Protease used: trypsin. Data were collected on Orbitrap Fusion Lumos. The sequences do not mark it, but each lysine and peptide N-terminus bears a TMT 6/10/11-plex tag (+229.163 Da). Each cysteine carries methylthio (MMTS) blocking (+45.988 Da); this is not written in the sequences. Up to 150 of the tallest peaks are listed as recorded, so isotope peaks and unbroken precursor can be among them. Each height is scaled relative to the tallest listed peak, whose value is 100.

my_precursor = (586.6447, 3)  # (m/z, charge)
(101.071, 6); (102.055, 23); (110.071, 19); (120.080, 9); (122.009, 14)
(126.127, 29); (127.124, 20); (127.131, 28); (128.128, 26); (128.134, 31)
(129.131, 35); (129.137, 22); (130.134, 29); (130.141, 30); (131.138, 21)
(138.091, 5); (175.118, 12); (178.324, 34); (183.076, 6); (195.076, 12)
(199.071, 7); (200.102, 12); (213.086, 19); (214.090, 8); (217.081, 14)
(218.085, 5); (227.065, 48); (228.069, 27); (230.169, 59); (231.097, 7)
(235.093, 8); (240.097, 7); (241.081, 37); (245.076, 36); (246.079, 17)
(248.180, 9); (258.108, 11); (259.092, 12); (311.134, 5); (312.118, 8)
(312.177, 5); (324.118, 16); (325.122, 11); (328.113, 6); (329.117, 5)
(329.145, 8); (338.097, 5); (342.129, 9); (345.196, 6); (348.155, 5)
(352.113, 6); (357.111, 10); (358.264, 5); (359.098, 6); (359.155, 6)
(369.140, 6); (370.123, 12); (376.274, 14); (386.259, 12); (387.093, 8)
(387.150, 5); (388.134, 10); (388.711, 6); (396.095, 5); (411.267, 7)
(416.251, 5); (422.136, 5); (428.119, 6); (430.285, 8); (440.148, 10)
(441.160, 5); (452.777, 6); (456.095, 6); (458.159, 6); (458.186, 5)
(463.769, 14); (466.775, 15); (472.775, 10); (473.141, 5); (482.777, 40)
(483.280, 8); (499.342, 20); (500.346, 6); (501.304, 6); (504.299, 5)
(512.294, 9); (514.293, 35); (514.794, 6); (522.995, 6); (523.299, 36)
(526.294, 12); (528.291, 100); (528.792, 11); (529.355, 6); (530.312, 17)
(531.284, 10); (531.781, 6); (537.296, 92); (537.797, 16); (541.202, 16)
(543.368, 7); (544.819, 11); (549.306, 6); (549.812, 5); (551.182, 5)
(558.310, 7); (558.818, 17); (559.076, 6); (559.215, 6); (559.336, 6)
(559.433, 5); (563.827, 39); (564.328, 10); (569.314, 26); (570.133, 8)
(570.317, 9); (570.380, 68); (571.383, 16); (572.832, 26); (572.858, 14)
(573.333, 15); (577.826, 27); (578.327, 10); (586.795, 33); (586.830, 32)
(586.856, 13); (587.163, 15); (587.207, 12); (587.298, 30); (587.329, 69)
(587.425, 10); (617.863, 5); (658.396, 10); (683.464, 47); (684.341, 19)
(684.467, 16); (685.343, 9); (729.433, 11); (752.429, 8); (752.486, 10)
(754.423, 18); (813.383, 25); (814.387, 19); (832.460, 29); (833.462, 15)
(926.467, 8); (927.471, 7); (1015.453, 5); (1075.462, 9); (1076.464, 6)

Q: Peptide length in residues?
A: It has 14 residues.

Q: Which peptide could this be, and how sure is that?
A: GVIALCIEDGSIHR
Match confidence: 99%

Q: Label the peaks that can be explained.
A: 570.380: b4, 230.169: whole tag, 683.464: b5, 129.131: tag reporter, 128.134: tag reporter, 130.141: tag reporter, 832.460: b6, 130.134: tag reporter, 126.127: tag reporter, 127.131: tag reporter, 128.128: tag reporter, 569.314: y5, 813.383: y7, 102.055: imm(E), 129.137: tag reporter, 131.138: tag reporter, 127.124: tag reporter, 499.342: b3, 110.071: imm(H), 814.387: y7 iso1, 684.341: y6, 571.383: b4 iso1, 684.467: b5 iso1, 833.462: b6 iso1, 175.118: y1, 386.259: b2, 1075.462: y9, 512.294: y4, 685.343: y6 iso1, 570.317: y5 iso1, 926.467: y8, 927.471: y8 iso1, 500.346: b3 iso1, 1076.464: y9 iso1, 312.177: y2, 358.264: a2

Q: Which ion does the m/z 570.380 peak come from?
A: The peak at m/z 570.380 is assigned to b4, which represents the first 4 residues (GVIA), charge 1+.

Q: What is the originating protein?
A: Succinate dehydrogenase [ubiquinone] flavoprotein subunit, mitochondrial (Sdha, Q8K2B3), residues 233 to 246.

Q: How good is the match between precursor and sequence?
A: Theory gives m/z 586.6462; the error is then -2.5 ppm.